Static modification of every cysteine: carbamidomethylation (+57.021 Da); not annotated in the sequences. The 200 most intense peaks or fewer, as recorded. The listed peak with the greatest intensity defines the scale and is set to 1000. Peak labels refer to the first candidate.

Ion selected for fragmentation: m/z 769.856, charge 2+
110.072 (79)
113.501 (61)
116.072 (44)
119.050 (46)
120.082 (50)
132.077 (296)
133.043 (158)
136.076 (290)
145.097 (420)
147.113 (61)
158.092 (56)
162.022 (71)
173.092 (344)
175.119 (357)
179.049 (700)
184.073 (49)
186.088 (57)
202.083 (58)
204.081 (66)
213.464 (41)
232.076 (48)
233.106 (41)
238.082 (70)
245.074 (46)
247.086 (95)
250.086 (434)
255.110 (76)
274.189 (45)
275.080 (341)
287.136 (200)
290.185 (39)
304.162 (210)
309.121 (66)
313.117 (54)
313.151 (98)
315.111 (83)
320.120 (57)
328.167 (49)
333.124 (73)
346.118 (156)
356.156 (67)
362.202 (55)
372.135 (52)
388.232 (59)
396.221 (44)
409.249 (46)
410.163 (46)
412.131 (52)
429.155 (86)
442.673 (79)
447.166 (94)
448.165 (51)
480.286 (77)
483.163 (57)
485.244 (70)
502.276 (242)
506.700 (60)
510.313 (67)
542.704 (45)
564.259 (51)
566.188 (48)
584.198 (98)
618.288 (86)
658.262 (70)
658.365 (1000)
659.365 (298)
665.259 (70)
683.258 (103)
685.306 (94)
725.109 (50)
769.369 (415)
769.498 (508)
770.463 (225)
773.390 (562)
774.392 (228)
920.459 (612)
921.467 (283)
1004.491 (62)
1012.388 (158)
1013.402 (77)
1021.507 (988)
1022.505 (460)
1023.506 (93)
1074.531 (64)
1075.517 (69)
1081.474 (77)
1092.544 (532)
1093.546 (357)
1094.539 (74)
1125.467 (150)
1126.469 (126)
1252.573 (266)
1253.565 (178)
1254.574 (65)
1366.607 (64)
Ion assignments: {"175.119": "y1", "274.189": "y2", "388.232": "y3", "502.276": "y4", "658.365": "y6", "773.390": "y7", "920.459": "y8", "1021.507": "y9", "1092.544": "y10", "1252.573": "y11", "1366.607": "y12", "173.092": "b2", "287.136": "b3", "447.166": "b4", "158.092": "y1-NH3", "485.244": "y4-NH3", "1074.531": "y10-H2O", "1075.517": "y10-NH3", "429.155": "b4-H2O", "145.097": "a2", "186.088": "internal AN", "204.081": "internal CA-CO", "232.076": "internal CA", "247.086": "internal NC-CO", "275.080": "internal NC", "315.111": "internal CAT-H2O", "333.124": "internal CAT", "346.118": "internal ANC", "120.082": "imm F", "133.043": "imm C(cam)", "448.165": "b4 13C", "659.365": "y6 13C", "774.392": "y7 13C", "921.467": "y8 13C", "1022.505": "y9 13C", "1023.506": "y9 13C2", "1093.546": "y10 13C"}
Peptide call: TANCATFDGVNNVR (99%)
Mods: only the fixed ones | Elemental formula: C62H99N21O23S | Theoretical neutral mass: 1537.6943 Da | Explained intensity: 58% | Observed mass: 1537.697 Da | Stretches of unproven order: T1-A2, G9-V10

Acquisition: Proteolysis was carried out with trypsin. Fragmented using HCD.